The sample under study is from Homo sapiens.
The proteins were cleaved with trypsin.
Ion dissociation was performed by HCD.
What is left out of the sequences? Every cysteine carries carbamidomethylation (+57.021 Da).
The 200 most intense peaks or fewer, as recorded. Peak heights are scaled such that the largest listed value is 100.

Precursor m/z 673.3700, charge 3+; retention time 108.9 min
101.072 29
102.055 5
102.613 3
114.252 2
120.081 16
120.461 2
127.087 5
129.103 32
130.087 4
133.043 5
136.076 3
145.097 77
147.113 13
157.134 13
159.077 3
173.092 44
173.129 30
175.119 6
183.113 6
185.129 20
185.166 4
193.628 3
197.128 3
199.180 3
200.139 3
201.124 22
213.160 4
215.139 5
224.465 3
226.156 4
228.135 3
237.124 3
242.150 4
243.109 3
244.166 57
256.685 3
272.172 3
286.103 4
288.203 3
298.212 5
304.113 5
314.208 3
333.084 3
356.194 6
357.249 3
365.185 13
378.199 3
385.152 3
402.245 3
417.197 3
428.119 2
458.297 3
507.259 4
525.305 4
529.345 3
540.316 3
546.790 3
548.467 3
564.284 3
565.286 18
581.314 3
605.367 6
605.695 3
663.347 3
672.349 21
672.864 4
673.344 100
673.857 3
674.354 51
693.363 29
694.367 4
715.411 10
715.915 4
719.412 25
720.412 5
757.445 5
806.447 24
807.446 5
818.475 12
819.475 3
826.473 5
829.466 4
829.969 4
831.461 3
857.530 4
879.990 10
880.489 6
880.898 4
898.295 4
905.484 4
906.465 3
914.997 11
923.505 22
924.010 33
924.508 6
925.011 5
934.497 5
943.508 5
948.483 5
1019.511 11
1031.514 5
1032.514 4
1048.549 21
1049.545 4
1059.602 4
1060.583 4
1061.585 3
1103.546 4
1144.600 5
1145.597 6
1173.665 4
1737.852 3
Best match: TASTDLKQLNQVNFTLPK - very high, 99%
Elemental formula: C89H148N24O29 | Theoretical neutral mass: 2017.0844 Da | Error: +1.9 ppm | Observed mass: 2017.088 Da | Order taken from the database: T1-A2, D5-L6, K7-Q8, N10-Q11
Marked peaks:
* 145.097 = a2
* 244.166 = y2
* 173.092 = b2
* 924.010 = y16 2+ 13C
* 129.103 = y1-H2O
* 101.072 = imm(Q)
* 719.412 = y6
* 923.505 = y16 2+
* 120.081 = imm(F)
* 147.113 = y1
* 818.475 = y7
* 914.997 = y16-NH3 2+
* 879.990 = y15 2+
* 715.411 = y12 2+
* 356.194 = internal-QLN
* 605.367 = y5
* 924.508 = y16 2+ 13C2
* 880.489 = y15 2+ 13C
* 720.412 = y6 13C
* 304.113 = internal-STD
* 925.011 = y16 2+ 13C3
* 715.915 = y12 2+ 13C
* 1060.583 = y9
* 226.156 = y2-H2O
* 829.466 = y14 2+
* 130.087 = y1-NH3
* 1173.665 = y10
* 286.103 = internal-STD-H2O
* 829.969 = y14 2+ 13C
* 417.197 = internal-STDL
* 819.475 = y7 13C
* 1061.585 = y9 13C
* 458.297 = y4
* 357.249 = y3